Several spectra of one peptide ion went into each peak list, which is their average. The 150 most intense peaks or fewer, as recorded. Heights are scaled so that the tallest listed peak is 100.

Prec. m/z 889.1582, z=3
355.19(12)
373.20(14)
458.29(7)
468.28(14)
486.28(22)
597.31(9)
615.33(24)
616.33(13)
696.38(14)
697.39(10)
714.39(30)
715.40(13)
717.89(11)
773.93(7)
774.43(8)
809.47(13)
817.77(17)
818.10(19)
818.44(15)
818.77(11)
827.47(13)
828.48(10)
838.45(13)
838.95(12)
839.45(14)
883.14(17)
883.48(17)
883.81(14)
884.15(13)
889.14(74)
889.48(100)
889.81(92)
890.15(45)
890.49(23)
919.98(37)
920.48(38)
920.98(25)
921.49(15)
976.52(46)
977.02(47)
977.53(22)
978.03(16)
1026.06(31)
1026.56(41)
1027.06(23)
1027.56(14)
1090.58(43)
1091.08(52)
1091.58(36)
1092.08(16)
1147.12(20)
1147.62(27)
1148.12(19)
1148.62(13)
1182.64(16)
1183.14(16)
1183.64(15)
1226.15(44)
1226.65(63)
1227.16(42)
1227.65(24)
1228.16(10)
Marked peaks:
773.93  y13^2
838.45  y14^2
919.98  y15^2
976.52  y16^2
1026.06  y17^2
1090.58  y18^2
1182.64  y20^2
1226.15  y21^2
817.77  y21^3
373.20  b4
486.28  b5
615.33  b6
714.39  b7
827.47  b8
355.19  b4-18
468.28  b5-18
597.31  b6-18
696.38  b7-18
809.47  b8-18
458.29  a5
883.14  precursor-18^3
889.14  precursor^3
616.33  b6 isotope
697.39  b7-18 isotope
715.40  b7 isotope
774.43  y13^2 isotope
818.10  y21^3 isotope
818.44  y21^3 2nd isotope
818.77  y21^3 3rd isotope
828.48  b8 isotope
838.95  y14^2 isotope
839.45  y14^2 2nd isotope
883.48  precursor-18^3 isotope
883.81  precursor-18^3 2nd isotope
884.15  precursor-18^3 3rd isotope
889.48  precursor^3 isotope
889.81  precursor^3 2nd isotope
890.15  precursor^3 3rd isotope
920.48  y15^2 isotope
920.98  y15^2 2nd isotope
921.49  y15^2 3rd isotope
977.02  y16^2 isotope
977.53  y16^2 2nd isotope
978.03  y16^2 3rd isotope
1026.56  y17^2 isotope
1027.06  y17^2 2nd isotope
1027.56  y17^2 3rd isotope
1091.08  y18^2 isotope
1091.58  y18^2 2nd isotope
1092.08  y18^2 3rd isotope
1183.14  y20^2 isotope
1183.64  y20^2 2nd isotope
1226.65  y21^2 isotope
1227.16  y21^2 2nd isotope
1227.65  y21^2 3rd isotope
Candidates, best first:
- TLSALEVLYELVEHPHSNIFLLK (90%)
Modifications: none; Bonds covered: 9 of 22; Order not shown by the fragments: T1-L2, L11-K23

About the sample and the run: Species: Zea mays. Fragmented using CID.